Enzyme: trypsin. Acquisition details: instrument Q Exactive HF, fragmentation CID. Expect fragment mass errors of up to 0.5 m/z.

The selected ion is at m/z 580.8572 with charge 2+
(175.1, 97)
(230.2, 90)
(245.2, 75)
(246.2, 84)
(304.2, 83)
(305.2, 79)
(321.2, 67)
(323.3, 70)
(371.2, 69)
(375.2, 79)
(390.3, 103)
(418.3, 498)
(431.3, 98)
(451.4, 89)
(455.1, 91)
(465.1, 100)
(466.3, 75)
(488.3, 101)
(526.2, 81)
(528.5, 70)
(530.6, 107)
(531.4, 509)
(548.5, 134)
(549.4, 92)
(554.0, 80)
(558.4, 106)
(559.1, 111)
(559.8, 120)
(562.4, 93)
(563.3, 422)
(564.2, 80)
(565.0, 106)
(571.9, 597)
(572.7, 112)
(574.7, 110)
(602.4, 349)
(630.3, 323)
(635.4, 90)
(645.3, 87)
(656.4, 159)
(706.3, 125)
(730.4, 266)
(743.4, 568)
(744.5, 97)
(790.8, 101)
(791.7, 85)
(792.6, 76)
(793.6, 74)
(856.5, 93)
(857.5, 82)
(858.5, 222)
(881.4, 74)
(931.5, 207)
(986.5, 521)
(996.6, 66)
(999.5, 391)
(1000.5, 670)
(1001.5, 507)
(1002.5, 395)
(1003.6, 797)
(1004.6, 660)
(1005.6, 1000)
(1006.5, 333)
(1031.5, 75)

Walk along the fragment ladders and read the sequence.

The precursor m/z of 580.8572 at charge 2+ translates to a neutral mass of 1159.700 Da.

y ions in order from the C-terminus, measured from water plus a proton (19.018):
y1 175.1: +156.1 = R
y3 431.3: +256.2 = maybe Q + Q
y4 559.1: +127.8 = Q
y5 630.3: +71.2 = A
y6 743.4: +113.1 = L/I
Last y ion to whole peptide (MH+): 417.3 = L/I with the terminal +304.21

From a start of one proton (1.007), the b ions read from the N-terminal end:
b1 418.3: +417.3 = L/I with the terminal +304.21
b2 531.4: +113.1 = L/I
b3 602.4: +71.0 = A
b4 730.4: +128.0 = Q
b5 858.5: +128.1 = Q
b6 986.5: +128.0 = Q
End of the b ladder to MH+ - H2O: 156.2 = R

Peptide match (tmtpro)-LLAQQQR; calc. mass 1159.700 Da. These steps cannot tell L from I.

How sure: high, 95%
Explained peaks: 175.1 = y1; 390.3 = a1; 418.3 = b1; 431.3 = y3; 531.4 = b2; 559.1 = y4; 571.9 = prec-H2O++; 602.4 = b3; 630.3 = y5; 730.4 = b4; 743.4 = y6; 744.5 = y6 13C; 858.5 = b5; 986.5 = b6